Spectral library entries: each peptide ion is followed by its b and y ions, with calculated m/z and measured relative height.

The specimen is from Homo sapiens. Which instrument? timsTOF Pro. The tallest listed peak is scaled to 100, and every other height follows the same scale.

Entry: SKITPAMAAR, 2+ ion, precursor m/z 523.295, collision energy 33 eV
[216.134,43] b2
[329.218,15] b3
[430.266,20] b4
[448.234,31] y4
[616.324,62] y6
[717.371,100] y7
[830.455,40] y8

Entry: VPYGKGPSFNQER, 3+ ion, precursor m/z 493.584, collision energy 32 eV
[467.723,100] y8^2
[546.263,72] y4
[693.331,57] y5
[780.363,72] y6
[877.416,58] y7
[934.438,34] y8
[1062.533,72] y9

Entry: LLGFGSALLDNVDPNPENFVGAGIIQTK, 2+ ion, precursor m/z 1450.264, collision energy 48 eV
[575.319,88] b6
[602.387,57] y5
[659.409,85] y6
[730.446,75] y7
[759.440,100] b8
[787.467,74] y8
[872.524,55] b9
[1200.662,65] b12

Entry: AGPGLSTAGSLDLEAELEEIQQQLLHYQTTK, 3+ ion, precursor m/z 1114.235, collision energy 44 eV
[283.140,55] b4
[396.224,52] b5
[584.304,100] b7
[640.330,80] y5
[655.341,32] b8
[777.389,77] y6
[912.479,38] b11
[1343.682,39] y23^2
[1379.201,67] y24^2
[1473.241,42] y26^2

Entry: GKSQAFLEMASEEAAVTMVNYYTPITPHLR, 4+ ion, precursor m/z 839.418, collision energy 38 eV
[472.251,55] b5
[522.315,64] y4
[619.320,32] b6
[704.824,81] b13^2
[732.404,43] b7
[736.446,20] y6
[737.396,36] y12^2
[740.343,70] b14^2
[802.916,45] y13^2
[833.499,56] y7
[861.446,18] b8
[902.974,100] y15^2
[934.547,64] y8
[938.493,51] y16^2
[992.487,49] b9
[1063.524,37] b10
[1097.610,45] y9
[1473.785,43] y12

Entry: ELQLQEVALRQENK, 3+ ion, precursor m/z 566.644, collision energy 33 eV
[371.193,36] b3
[607.828,49] y10^2
[728.399,100] y12^2
[858.479,23] y7
[957.548,57] y8
[1086.590,31] y9

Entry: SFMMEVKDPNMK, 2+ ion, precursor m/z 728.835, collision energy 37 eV
[366.148,100] b3
[392.196,78] y3
[489.249,67] y4
[626.231,69] b5
[732.371,46] y6
[831.439,30] y7
[960.482,64] y8
[968.422,58] b8
[1091.522,52] y9
[1179.517,45] b10
[1222.563,30] y10